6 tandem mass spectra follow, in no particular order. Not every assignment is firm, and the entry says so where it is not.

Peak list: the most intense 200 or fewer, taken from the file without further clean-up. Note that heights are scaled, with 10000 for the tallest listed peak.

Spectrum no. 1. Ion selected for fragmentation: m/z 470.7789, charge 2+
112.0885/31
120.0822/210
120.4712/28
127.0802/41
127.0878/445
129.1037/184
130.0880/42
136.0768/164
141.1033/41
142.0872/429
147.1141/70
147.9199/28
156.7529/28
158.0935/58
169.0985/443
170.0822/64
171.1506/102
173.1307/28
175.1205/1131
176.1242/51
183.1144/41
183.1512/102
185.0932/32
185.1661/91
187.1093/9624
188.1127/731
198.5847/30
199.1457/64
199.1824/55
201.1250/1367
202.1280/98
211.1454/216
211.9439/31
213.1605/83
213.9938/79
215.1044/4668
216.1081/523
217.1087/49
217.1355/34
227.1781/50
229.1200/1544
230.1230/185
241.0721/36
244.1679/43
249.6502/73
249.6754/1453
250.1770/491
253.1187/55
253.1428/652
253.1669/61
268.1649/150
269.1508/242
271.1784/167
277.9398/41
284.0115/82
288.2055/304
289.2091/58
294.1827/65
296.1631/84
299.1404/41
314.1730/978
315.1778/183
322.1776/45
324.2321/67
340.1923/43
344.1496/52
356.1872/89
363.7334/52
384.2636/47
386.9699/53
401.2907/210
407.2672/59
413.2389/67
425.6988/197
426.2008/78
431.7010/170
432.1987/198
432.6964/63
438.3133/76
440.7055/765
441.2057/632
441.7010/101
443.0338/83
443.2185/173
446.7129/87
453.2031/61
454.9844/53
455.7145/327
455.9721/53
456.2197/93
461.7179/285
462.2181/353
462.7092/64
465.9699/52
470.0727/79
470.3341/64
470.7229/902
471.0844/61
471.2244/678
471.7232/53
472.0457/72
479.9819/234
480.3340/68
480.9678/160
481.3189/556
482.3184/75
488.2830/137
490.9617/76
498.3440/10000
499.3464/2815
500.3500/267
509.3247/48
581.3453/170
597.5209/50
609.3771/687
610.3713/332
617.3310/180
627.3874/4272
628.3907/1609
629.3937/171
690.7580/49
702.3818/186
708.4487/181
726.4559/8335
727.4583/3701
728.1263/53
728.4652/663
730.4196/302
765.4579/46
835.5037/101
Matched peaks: 175.12 [y1], 288.21 [y2], 401.29 [y3], 498.34 [y4], 249.68 [y4^2+], 627.39 [y5], 726.46 [y6], 363.73 [y6^2+], 215.10 [b2], 314.17 [b3], 443.22 [b4], 158.09 [y1-NH3], 271.18 [y2-NH3], 384.26 [y3-NH3], 480.33 [y4-H2O], 481.32 [y4-NH3], 609.38 [y5-H2O], 708.45 [y6-H2O], 296.16 [b3-H2O], 187.11 [a2], 171.15 [int VV-CO], 183.15 [int PL-CO], 199.15 [int VV], 199.18 [int LL-CO], 201.13 [int VE-CO], 211.15 [int PL], 227.18 [int LL], 229.12 [int VE], 322.18 [int EPL-H2O], 324.23 [int PLL], 340.19 [int EPL], 112.09 [immonium R-NH3], 176.12 [y1 isotope], 188.11 [a2 isotope], 202.13 [int VE-CO isotope], 216.11 [b2 isotope], 230.12 [int VE isotope], 250.18 [y4^2+ isotope], 289.21 [y2 isotope], 315.18 [b3 isotope], 482.32 [y4-NH3 isotope], 499.35 [y4 isotope], 500.35 [y4 2nd isotope], 628.39 [y5 isotope], 629.39 [y5 2nd isotope], 727.46 [y6 isotope], 728.47 [y6 2nd isotope]
Hits:
1. DVVEPLLR (confident)
Calculated mass: 939.5389 Da; Share of listed intensity explained: 82%; Measured neutral mass: 939.543 Da; Residues the ladder does not order: D1-V2

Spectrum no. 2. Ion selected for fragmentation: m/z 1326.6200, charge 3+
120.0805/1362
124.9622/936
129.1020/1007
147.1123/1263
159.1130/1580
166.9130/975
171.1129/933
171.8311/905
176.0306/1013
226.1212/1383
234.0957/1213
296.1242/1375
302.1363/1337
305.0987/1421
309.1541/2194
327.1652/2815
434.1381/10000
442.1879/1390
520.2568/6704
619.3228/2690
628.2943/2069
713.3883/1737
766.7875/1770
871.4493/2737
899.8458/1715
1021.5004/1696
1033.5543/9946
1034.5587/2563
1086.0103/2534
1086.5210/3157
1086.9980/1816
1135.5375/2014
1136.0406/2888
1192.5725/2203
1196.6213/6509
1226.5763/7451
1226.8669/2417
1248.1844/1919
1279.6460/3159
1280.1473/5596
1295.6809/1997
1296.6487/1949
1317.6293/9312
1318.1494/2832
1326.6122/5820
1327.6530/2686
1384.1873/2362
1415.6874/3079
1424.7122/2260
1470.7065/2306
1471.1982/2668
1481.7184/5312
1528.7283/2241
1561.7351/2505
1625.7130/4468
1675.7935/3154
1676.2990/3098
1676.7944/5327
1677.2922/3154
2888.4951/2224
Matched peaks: 147.11 [y1], 520.26 [y5], 619.32 [y6], 1033.55 [y10], 1196.62 [y11], 1295.68 [y12], 1424.71 [y13], 1481.72 [y14], 1021.50 [y19^2+], 1086.01 [y20^2+], 1135.54 [y21^2+], 1675.79 [y30^2+], 302.14 [b3], 628.29 [b6], 129.10 [y1-H2O], 1470.71 [y27-NH3^2+], 159.11 [a2], 309.15 [int PTQ-H2O], 327.17 [int PTQ], 120.08 [immonium F], 1034.56 [y10 isotope], 1086.52 [y20^2+ isotope], 1136.04 [y21^2+ isotope], 1471.20 [y27-NH3^2+ isotope], 1676.30 [y30^2+ isotope], 1676.79 [y30^2+ 2nd isotope], 1677.29 [y30^2+ 3rd isotope]
Hits:
1. SVDPTQTEYQGM(+15.99)IEIVEEGDMKGEVYPFGIVGMANK (probable)
Calculated mass: 3976.8421 Da; Share of listed intensity explained: 47%; Measured neutral mass: 3976.838 Da; Residues the ladder does not order: S1-D3, P4-Q6, T7-I15, E18-K22, P27-I30, G32-N35

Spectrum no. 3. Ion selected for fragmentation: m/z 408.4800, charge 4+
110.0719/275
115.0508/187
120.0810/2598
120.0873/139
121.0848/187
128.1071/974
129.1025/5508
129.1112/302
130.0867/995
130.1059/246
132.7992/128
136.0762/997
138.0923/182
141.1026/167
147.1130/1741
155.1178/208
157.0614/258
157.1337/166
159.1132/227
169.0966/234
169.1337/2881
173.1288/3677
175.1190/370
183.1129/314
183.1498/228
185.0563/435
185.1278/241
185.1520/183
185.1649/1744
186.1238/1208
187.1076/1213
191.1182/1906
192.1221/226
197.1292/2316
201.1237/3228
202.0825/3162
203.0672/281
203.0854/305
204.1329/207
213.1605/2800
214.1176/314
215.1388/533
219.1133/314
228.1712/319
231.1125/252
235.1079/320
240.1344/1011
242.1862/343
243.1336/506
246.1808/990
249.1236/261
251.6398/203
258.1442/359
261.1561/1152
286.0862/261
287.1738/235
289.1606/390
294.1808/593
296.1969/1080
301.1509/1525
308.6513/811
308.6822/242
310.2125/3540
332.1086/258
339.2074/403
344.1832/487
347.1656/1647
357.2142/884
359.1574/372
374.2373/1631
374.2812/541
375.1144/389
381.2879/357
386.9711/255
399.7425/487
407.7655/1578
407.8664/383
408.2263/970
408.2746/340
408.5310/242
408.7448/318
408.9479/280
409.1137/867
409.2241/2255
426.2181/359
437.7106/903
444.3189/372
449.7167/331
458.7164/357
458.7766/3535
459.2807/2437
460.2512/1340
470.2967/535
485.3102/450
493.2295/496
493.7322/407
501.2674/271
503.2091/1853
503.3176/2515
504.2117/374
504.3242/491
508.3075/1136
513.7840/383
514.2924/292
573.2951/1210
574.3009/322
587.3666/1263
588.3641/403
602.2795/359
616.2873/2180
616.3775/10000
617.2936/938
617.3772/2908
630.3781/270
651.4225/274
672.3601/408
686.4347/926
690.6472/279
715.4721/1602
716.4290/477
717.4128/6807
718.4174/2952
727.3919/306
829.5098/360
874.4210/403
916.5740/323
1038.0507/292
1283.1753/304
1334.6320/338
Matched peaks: 147.11 [y1], 246.18 [y2], 374.28 [y3], 503.32 [y4], 715.47 [y6], 829.51 [y7], 458.78 [y8^2+], 508.31 [y9^2+], 339.21 [y9^3+], 242.19 [b2], 357.21 [b3], 501.27 [b5], 616.29 [b6], 308.65 [b6^2+], 458.72 [b9^2+], 129.10 [y1-H2O], 130.09 [y1-NH3], 228.17 [y2-H2O], 485.31 [y4-H2O], 449.72 [b9-H2O^2+], 130.11 [y1-H2O isotope], 459.28 [y8^2+ isotope], 504.32 [y4 isotope], 617.29 [b6 isotope]
Hits:
1. LKDSGDVSNVIEKVK (confident)
Calculated mass: 1629.8938 Da; Share of listed intensity explained: 23%; Measured neutral mass: 1629.891 Da; Residues the ladder does not order: L1-K2, S4-G5, V10-I11

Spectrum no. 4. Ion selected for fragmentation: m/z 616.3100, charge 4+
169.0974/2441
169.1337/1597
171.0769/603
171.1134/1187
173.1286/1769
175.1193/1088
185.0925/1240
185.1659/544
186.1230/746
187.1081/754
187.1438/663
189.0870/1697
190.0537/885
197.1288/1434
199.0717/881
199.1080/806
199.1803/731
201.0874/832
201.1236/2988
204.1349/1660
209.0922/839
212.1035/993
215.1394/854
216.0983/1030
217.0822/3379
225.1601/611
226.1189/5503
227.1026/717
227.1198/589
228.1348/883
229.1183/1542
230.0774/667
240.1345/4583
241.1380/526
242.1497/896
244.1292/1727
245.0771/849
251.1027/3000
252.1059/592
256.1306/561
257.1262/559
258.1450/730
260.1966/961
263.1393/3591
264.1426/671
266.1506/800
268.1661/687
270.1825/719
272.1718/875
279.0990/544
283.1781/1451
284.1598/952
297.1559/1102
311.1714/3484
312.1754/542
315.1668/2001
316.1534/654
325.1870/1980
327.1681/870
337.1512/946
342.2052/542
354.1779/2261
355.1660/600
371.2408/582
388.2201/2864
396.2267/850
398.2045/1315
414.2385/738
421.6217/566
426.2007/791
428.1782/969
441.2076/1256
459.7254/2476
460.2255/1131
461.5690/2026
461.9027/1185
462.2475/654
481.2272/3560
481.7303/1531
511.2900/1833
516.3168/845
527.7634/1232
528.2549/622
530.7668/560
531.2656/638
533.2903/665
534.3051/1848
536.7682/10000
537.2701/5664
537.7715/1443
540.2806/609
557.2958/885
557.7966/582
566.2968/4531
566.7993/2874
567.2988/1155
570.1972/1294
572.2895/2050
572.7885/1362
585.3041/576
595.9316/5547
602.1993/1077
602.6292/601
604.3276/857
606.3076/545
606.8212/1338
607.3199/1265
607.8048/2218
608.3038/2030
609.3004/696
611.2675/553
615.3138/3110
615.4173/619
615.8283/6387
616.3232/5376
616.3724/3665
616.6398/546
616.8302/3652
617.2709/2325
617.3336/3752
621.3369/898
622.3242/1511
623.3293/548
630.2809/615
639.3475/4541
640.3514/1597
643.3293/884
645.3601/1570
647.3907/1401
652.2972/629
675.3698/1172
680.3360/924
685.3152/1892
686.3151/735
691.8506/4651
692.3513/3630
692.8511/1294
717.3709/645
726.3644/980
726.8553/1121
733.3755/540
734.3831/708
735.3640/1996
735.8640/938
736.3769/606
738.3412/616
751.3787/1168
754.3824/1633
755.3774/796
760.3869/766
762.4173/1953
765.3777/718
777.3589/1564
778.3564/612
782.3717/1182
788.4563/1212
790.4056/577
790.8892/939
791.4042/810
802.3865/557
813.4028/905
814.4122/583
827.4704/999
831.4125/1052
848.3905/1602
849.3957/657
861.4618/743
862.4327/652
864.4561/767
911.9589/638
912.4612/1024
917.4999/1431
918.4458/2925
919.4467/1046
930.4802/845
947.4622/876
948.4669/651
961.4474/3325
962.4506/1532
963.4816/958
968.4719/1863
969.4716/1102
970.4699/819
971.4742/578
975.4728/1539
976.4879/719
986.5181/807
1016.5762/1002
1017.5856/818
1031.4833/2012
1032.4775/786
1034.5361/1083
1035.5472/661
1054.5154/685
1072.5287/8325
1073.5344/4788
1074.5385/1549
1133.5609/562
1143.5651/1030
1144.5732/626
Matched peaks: 204.13 [y2], 388.22 [y4], 516.32 [y5], 645.36 [y6], 760.39 [y7], 918.45 [y9], 459.73 [y9^2+], 975.47 [y10], 1072.53 [y11], 536.77 [y11^2+], 1143.57 [y12], 572.29 [y12^2+], 607.80 [y13^2+], 643.33 [y14^2+], 691.85 [y15^2+], 461.57 [y15^3+], 735.36 [y16^2+], 537.77 [y22^4+], 244.13 [b2], 315.17 [b3], 511.29 [b5], 639.35 [b6], 864.46 [b8], 186.12 [y2-H2O], 187.11 [y2-NH3], 1054.52 [y11-H2O], 527.76 [y11-H2O^2+], 528.25 [y11-NH3^2+], 726.36 [y16-H2O^2+], 726.86 [y16-NH3^2+], 790.89 [y17-H2O^2+], 226.12 [b2-H2O], 227.10 [b2-NH3], 297.16 [b3-H2O], 621.34 [b6-H2O], 622.32 [b6-NH3], 311.17 [b6-H2O^2+], 169.10 [int AP], 169.13 [int PV-CO], 185.09 [int SP], 189.09 [int Q(+0.98)S-CO], 197.13 [int PV], 199.07 [int Q(+0.98)S-H2O], 212.10 [int PGG], 216.10 [int GGT], 217.08 [int Q(+0.98)S], 228.13 [int VQ], 240.13 [int PAA], 245.08 [int DE], 256.13 [int SPA], 258.15 [int EK], 268.17 [int APV], 325.19 [int PVQ], 327.17 [int SPAA], 354.18 [int QPQ], 396.23 [int APVQ], 428.18 [int PGGTD], 227.12 [b2-H2O isotope], 241.14 [int PAA isotope], 460.23 [y9^2+ isotope], 461.90 [y15^3+ isotope], 537.27 [y11^2+ isotope], 572.79 [y12^2+ isotope], 608.30 [y13^2+ isotope], 623.33 [b6-NH3 isotope], 640.35 [b6 isotope], 692.35 [y15^2+ isotope], 692.85 [y15^2+ 2nd isotope], 735.86 [y16^2+ isotope], 919.45 [y9 isotope], 1073.53 [y11 isotope], 1074.54 [y11 2nd isotope], 1144.57 [y12 isotope]
Hits:
1. DKAPVQPQQ(+0.98)SPAAAPGGTDEKPSGK (possible)
2. DKAPVQPQ(+0.98)QSPAAAPGGTDEKPSGK (possible)
3. DKAPVQPQQSPAAAPGGTDEKPSGK picked at isotope +1 (unlikely)
Measured neutral mass: 2461.211 Da

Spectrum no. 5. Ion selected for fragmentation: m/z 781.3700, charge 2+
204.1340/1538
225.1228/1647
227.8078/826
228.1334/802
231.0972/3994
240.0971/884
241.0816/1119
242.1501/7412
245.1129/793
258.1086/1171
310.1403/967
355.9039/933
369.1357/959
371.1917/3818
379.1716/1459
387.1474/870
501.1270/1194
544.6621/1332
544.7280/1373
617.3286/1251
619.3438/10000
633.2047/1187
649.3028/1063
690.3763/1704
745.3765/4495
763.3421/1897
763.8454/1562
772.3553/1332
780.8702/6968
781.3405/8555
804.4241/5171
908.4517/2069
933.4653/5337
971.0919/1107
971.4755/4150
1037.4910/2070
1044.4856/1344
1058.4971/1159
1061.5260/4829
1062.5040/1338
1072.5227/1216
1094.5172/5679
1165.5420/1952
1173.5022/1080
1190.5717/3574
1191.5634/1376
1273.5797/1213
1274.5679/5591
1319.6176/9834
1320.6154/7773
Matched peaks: 619.34 [y5], 690.38 [y6], 804.42 [y7], 933.47 [y8], 1061.53 [y9], 1190.57 [y10], 1319.62 [y11], 242.15 [b2], 371.19 [b3], 225.12 [b2-NH3], 240.10 [int QE-H2O], 258.11 [int QE], 387.15 [int QEE], 1320.62 [y11 isotope]
Hits:
1. LQEEQENAPEFVK picked at isotope +1 (probable)
Calculated mass: 1559.7468 Da; Share of listed intensity explained: 45%; Measured neutral mass: 1560.725 Da (M+1 peak); Residues the ladder does not order: L1-Q2, P9-K13

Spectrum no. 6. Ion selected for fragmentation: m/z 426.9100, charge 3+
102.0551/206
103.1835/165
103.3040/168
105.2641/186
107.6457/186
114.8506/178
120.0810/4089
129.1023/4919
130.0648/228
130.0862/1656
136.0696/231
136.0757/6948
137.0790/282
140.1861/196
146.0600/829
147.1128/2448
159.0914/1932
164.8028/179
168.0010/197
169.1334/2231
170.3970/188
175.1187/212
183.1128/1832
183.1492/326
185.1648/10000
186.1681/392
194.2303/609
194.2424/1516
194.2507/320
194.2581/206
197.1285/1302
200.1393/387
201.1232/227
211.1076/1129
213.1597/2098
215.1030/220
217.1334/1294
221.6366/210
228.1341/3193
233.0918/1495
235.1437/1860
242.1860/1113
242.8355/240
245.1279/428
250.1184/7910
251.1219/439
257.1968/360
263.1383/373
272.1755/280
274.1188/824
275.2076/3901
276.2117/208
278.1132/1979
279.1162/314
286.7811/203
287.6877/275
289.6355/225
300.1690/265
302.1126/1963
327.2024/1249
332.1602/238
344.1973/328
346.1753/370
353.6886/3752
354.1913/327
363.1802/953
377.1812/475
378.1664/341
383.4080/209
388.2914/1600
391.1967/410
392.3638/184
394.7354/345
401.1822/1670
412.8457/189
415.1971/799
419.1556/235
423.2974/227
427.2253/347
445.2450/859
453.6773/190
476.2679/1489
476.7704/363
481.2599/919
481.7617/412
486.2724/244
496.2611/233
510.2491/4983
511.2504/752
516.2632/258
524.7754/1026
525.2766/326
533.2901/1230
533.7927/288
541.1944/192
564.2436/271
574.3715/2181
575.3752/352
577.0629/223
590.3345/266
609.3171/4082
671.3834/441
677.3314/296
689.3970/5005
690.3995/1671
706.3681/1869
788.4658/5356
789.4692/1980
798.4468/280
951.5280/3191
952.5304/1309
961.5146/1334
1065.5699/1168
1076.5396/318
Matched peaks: 147.11 [y1], 275.21 [y2], 388.29 [y3], 574.37 [y4], 287.69 [y4^2+], 689.40 [y5], 788.47 [y6], 394.74 [y6^2+], 951.53 [y7], 476.27 [y7^2+], 1065.57 [y8], 533.29 [y8^2+], 213.16 [b2], 327.20 [b3], 129.10 [y1-H2O], 130.09 [y1-NH3], 257.20 [y2-H2O], 671.38 [y5-H2O], 524.78 [y8-NH3^2+], 185.16 [a2], 200.14 [int LN-CO], 215.10 [int VD], 228.13 [int LN], 235.14 [int YV-CO], 242.19 [int IK], 250.12 [int NY-CO], 263.14 [int YV], 272.18 [int WI-CO], 274.12 [int DW-CO], 278.11 [int NY], 300.17 [int WI], 302.11 [int DW], 377.18 [int NYV], 378.17 [int YVD], 391.20 [int LNY], 401.18 [int VDW], 415.20 [int DWI], 564.24 [int YVDW], 136.08 [immonium Y], 159.09 [immonium W], 137.08 [immonium Y isotope], 186.17 [a2 isotope], 251.12 [int NY-CO isotope], 276.21 [y2 isotope], 279.12 [int NY isotope], 476.77 [y7^2+ isotope], 525.28 [y8-NH3^2+ isotope], 533.79 [y8^2+ isotope], 575.38 [y4 isotope], 690.40 [y5 isotope], 789.47 [y6 isotope], 952.53 [y7 isotope]
Hits:
1. VLNYVDWIKK picked at isotope +1 (probable)
Calculated mass: 1276.7180 Da; Share of listed intensity explained: 66%; Measured neutral mass: 1277.708 Da (M+1 peak); Residues the ladder does not order: V1-L2

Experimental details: Species of origin: Homo sapiens. Cleavage enzyme: trypsin. Fragmentation technique: HCD.